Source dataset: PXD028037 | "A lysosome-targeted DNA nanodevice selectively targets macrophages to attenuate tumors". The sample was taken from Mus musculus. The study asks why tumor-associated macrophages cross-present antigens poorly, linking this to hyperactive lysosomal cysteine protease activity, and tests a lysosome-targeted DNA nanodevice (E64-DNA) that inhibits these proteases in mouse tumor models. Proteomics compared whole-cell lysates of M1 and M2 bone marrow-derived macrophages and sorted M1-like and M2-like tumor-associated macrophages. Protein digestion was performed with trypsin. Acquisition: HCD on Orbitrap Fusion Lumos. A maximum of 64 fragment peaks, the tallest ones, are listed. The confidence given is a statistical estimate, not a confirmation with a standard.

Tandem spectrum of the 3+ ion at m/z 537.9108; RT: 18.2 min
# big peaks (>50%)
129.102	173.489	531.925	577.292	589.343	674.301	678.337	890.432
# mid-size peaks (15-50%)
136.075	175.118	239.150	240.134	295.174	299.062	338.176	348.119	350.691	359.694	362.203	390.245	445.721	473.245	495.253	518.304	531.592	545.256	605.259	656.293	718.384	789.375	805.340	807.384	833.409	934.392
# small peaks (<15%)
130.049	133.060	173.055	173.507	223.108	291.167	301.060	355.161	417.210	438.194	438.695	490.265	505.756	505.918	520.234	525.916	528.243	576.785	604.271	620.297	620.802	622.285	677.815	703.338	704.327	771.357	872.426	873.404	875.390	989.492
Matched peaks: 291.167: y3 +GSK; 362.203: y4 +A; 490.265: y5 +Q; 577.292: y6 +S; 678.337: y7 +T; 807.384: y8 +E; 545.256: b5; 674.301: b6 +E; 805.340: b7 +M; 934.392: b8 +E; 129.102: y1-18; 789.375: y8-18; 656.293: b6-18
Candidates:
#1 KAESEEMETSQAGSK 99%
Elemental formula: C63H106N18O29S
Bonds covered: 8 of 14
From protein: Heat shock 70 kDa protein 4 (Hspa4, Q61316)
Measured neutral mass: 1610.711 Da